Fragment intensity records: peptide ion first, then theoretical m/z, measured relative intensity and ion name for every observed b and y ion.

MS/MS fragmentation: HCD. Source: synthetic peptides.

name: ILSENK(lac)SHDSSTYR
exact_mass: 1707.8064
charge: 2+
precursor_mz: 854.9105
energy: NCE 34
m/z (Th)   Intensity  ion
--------------------------------
175.119    26         y1
227.175    27         b2
314.207    10         b3
338.182    8          y2
433.194    5          y7++
439.230    5          y3
526.262    13         y4
557.293    5          b5
576.768    15         y9++
613.294    54         y5
633.789    25         y10++
698.310    15         y11++
728.321    39         y6
741.826    63         y12++
798.368    19         y13++
865.380    57         y7
952.412    100        y8
1152.528   24         y9
1266.571   35         y10
1395.614   5          y11
1482.646   61         y12
1595.730   6          y13

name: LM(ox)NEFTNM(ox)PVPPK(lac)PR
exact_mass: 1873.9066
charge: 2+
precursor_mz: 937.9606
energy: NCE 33
m/z (Th)   Intensity  ion
--------------------------------
175.119    11         y1
261.127    8          b2
272.172    16         y2
375.170    4          b3
504.212    8          b4
569.341    8          y4
666.393    100        y5
862.515    36         y7
1009.550   4          y8
1500.752   4          y12

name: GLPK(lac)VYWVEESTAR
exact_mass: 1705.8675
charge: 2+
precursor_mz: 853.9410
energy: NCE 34
m/z (Th)   Intensity  ion
--------------------------------
171.113    2          b2
175.119    100        y1
246.156    2          y2
692.321    7          y6
768.888    5          y12++
791.389    8          y7
916.493    6          b7
977.469    9          y8
1015.561   3          b8
1140.532   19         y9
1239.600   10         y10
1273.646   12         b10
1439.717   4          y11
1532.763   30         b13

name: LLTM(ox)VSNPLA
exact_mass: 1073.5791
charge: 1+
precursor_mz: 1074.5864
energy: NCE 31
m/z (Th)   Intensity  ion
--------------------------------
227.175    19         b2
300.192    100        y3
328.223    40         b3
414.235    38         y4
475.258    82         b4
574.327    100        b5
661.359    33         b6
775.402    55         b7
872.455    31         b8

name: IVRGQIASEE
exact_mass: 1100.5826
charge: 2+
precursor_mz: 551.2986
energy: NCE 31
m/z (Th)   Intensity  ion
--------------------------------
148.060    52         y1
213.160    9          b2
277.103    17         y2
277.674    4          b5++
334.216    5          b6++
364.135    22         y3
369.261    6          b3
369.735    4          b7++
413.251    7          b8++
435.172    8          y4
554.341    22         b5
667.425    57         b6
738.462    100        b7
825.494    65         b8
889.437    14         y8
954.537    40         b9
988.506    4          y9

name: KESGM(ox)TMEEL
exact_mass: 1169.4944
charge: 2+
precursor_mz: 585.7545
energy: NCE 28
m/z (Th)   Intensity  ion
--------------------------------
132.102    100        y1
258.145    6          b2
261.145    22         y2
325.644    13         b6++
345.177    6          b3
390.187    11         y3
391.165    7          b7++
402.198    2          b4
455.686    18         b8++
520.207    13         b9++
521.228    4          y4
549.234    20         b5
622.275    4          y5
650.281    42         b6
781.322    59         b7
910.365    84         b8
1039.407   71         b9

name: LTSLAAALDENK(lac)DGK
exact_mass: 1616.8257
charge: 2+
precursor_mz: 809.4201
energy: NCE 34
m/z (Th)   Intensity  ion
--------------------------------
147.113    9          y1
204.134    14         y2
215.139    24         b2
302.171    21         b3
319.161    20         y3
415.255    4          b4
486.292    8          b5
519.277    26         y4
557.329    5          b6
628.366    7          b7
633.320    30         y5
762.363    36         y6
877.390    70         y7
990.474    79         y8
1061.511   85         y9
1132.548   100        y10
1203.585   73         y11
1316.669   8          y12
1403.701   15         y13

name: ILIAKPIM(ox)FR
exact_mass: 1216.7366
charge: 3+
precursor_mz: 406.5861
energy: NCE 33
m/z (Th)   Intensity  ion
--------------------------------
175.119    5          y1
227.175    23         b2
322.187    3          y2
340.183    19         y5++
404.231    16         y6++
439.749    5          y7++
469.223    5          y3
496.292    6          y8++
552.834    4          y9++
582.307    6          y4
679.360    100        y5
807.455    8          y6
878.492    12         y7

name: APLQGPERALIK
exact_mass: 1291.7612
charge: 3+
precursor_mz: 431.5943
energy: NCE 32
m/z (Th)   Intensity  ion
--------------------------------
147.113    69         y1
169.097    36         b2
260.197    23         y2
282.181    5          b3
300.713    3          y5++
373.281    3          y3
410.240    4          b4
413.761    11         y7++
425.233    26         b8++
442.272    63         y8++
444.318    3          y4
460.751    6          b9++
467.261    1          b5
506.301    79         y9++
517.293    2          b10++
562.843    100        y10++
600.419    4          y5
611.369    30         y11++
693.357    1          b7
729.462    1          y6
826.515    11         y7
849.458    7          b8
883.536    52         y8
920.495    1          b9
1011.595   9          y9
1033.579   3          b10
1124.679   2          y10

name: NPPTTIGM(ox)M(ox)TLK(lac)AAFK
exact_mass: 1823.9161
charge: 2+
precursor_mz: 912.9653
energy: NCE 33
m/z (Th)   Intensity  ion
--------------------------------
147.113    80         y1
212.103    58         b2
294.181    97         y2
309.156    25         b3
365.218    66         y3
436.255    72         y4
636.372    67         y5
807.417    32         y14++
855.944    37         y15++
1201.596   100        y10
1314.680   30         y11
1613.828   42         y14

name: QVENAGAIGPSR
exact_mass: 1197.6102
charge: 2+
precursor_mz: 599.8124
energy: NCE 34
m/z (Th)   Intensity  ion
--------------------------------
175.119    9          y1
228.134    14         b2
262.151    1          y2
329.188    1          y7++
357.177    5          b3
359.204    11         y3
416.225    62         y4
421.728    1          y9++
471.220    1          b4
529.309    33         y5
542.257    2          b5
600.346    17         y6
657.368    82         y7
670.315    1          b7
728.405    38         y8
783.400    1          b8
842.448    46         y9
971.490    100        y10
1070.559   9          y11